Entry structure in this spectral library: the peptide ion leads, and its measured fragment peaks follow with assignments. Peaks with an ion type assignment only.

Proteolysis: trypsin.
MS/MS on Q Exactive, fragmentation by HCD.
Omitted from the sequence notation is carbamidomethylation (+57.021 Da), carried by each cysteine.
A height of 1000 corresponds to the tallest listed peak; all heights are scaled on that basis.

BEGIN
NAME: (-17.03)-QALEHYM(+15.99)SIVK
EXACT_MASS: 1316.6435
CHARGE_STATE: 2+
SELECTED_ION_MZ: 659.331
102.055 162 <imm E>
110.072 557 <imm H>
129.102 728 <y_1-H2O>
130.086 631 <y_1-NH3>
136.076 146 <imm Y>
147.113 1000 <y_1>
228.170 76 <y_2-H2O>
243.134 79 <int(LE)>
246.181 507 <y_2>
268.165 78 <a_3>
296.160 117 <b_3>
415.232 108 <y_7-CH4SO++>
446.297 90 <y_4>
447.231 215 <y_7++>
529.334 79 <y_5-CH4SO>
534.267 195 <a_5>
562.262 324 <b_5>
593.332 71 <y_5>
627.329 492 <precursor-CH4SO++>
692.398 135 <y_6-CH4SO>
697.330 115 <a_6>
725.325 221 <b_6>
756.395 162 <y_6>
829.455 120 <y_7-CH4SO>
872.360 173 <b_7>
893.454 109 <y_7>
895.394 79 <b_8-CH4SO>
941.382 176 <b_8-H2O>
959.392 215 <b_8>
1054.467 158 <b_9-H2O>
1072.473 81 <b_9>
1171.545 74 <b_10>
END
Confidence: 99%

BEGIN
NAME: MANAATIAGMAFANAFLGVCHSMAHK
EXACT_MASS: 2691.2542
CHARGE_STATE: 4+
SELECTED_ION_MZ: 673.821
186.087 416 <int(AN)>
191.118 341 <int(AF-CO)>
203.085 211 <b_2>
219.112 332 <int(AF)>
257.124 438 <int(ANA)>
260.106 233 <int(VC)>
284.171 228 <y_2>
317.127 225 <b_3>
333.155 490 <int(FAN)>
388.164 200 <b_4>
404.192 225 <int(AFAN)>
459.202 140 <b_5>
513.734 211 <y_9++>
542.239 348 <b_6-H2O>
560.249 222 <b_6>
570.275 229 <y_10++>
573.281 220 <y_5>
643.810 292 <y_11++>
655.321 214 <b_7-H2O>
679.328 152 <y_12++>
710.338 196 <y_6>
736.348 277 <y_13++>
771.867 367 <y_14++>
783.381 243 <b_9-H2O>
784.371 195 <b_9-NH3>
801.392 358 <b_9>
845.401 264 <y_15++>
870.370 402 <y_7>
880.920 232 <y_16++>
969.438 174 <y_8>
1026.459 1000 <y_9>
1139.543 530 <y_10>
1286.611 331 <y_11>
END
Confidence: 99%